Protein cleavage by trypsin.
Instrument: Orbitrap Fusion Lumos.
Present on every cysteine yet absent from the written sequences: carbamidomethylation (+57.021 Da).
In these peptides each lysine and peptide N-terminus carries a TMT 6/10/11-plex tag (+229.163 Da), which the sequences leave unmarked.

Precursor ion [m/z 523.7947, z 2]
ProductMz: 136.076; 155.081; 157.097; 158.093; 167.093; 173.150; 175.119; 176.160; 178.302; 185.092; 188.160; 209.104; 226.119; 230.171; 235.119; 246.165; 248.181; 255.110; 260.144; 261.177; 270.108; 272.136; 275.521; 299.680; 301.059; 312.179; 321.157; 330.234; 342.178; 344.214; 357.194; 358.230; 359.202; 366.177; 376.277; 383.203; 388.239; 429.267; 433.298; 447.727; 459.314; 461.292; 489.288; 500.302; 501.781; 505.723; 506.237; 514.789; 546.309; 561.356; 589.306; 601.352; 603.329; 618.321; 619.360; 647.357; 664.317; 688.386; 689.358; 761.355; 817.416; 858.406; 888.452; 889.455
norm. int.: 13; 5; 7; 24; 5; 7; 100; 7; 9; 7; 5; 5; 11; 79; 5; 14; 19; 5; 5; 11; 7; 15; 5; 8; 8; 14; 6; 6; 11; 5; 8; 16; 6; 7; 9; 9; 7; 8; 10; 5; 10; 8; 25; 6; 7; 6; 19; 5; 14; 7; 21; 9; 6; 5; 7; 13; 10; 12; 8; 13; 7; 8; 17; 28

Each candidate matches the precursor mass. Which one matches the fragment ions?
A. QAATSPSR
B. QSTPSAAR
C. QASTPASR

Best fit: A
The b and y ion matches total 9 for A, 4 for B and 5 for C.

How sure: confident
Assignments: 175.119 [y1]; 359.202 [y3]; 618.321 [y6]; 689.358 [y7]; 358.230 [b1]; 429.267 [b2]; 500.302 [b3]; 601.352 [b4]; 688.386 [b5]; 158.093 [y1-NH3]; 342.178 [y3-NH3]; 330.234 [a1]; 514.789 [parent-H2O 2+]; 230.171 [whole tag]